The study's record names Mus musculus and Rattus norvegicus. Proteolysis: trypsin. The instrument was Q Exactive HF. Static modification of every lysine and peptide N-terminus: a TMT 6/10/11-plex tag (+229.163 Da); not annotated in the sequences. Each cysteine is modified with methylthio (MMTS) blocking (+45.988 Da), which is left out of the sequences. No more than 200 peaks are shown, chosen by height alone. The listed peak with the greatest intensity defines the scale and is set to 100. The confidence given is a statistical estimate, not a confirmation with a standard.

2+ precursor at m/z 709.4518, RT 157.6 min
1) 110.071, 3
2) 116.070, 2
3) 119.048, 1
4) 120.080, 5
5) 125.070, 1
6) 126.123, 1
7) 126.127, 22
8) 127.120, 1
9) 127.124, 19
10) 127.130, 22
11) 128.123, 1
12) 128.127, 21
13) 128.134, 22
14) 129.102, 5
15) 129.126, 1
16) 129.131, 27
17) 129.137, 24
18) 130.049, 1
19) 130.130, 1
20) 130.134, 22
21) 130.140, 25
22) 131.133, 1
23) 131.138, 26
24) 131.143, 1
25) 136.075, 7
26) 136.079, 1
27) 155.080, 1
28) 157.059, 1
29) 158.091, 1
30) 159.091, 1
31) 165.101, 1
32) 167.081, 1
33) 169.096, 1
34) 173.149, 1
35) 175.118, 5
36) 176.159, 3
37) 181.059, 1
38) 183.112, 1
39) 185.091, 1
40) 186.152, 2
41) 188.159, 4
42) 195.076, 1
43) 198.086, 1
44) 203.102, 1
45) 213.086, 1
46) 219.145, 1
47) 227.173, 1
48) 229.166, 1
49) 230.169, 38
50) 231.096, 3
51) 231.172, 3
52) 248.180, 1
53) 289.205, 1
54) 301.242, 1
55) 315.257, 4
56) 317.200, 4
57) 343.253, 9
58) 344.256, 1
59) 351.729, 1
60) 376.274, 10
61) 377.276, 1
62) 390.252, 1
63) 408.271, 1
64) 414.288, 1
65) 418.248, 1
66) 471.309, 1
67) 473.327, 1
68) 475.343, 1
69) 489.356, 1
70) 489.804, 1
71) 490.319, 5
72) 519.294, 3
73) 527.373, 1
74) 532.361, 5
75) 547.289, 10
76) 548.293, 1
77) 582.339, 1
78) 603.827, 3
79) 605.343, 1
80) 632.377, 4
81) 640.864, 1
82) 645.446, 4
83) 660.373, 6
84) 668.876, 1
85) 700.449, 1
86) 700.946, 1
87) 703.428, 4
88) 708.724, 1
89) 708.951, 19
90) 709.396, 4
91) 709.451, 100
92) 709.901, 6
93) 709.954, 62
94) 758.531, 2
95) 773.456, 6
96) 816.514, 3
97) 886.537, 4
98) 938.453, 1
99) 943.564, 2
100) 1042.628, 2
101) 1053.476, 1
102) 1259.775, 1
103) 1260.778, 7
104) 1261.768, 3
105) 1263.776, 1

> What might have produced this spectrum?
STELLLGVK, probability 99%

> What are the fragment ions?
709.451 parent²⁺ | 709.954 parent²⁺ isotope | 230.169 tag ion | 129.131 reporter | 131.138 reporter | 130.140 reporter | 129.137 reporter | 126.127 reporter | 127.130 reporter | 130.134 reporter | 128.134 reporter | 128.127 reporter | 127.124 reporter | 547.289 b3 | 376.274 y1 | 660.373 b4 | 773.456 b5 | 532.361 y3 | 317.200 b1 | 645.446 y4 | 886.537 b6 | 632.377 a4 | 231.172 tag ion isotope | 519.294 a3 | 1042.628 b8 | 758.531 y5 | 943.564 b7 | 700.946 parent-H2O²⁺ isotope | 289.205 a1 | 390.252 a2 | 475.343 y2 | 131.143 reporter | 126.123 reporter | 131.133 reporter | 700.449 parent-H2O²⁺ | 418.248 b2 | 130.130 reporter | 129.126 reporter | 548.293 b3 isotope | 377.276 y1 isotope | 128.123 reporter | 127.120 reporter

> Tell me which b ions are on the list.
b1, b2, b3, b4, b5, b6, b7 and b8.

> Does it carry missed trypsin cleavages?
No.

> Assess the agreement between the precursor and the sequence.
Expected m/z 709.4552; deviation -4.7 ppm.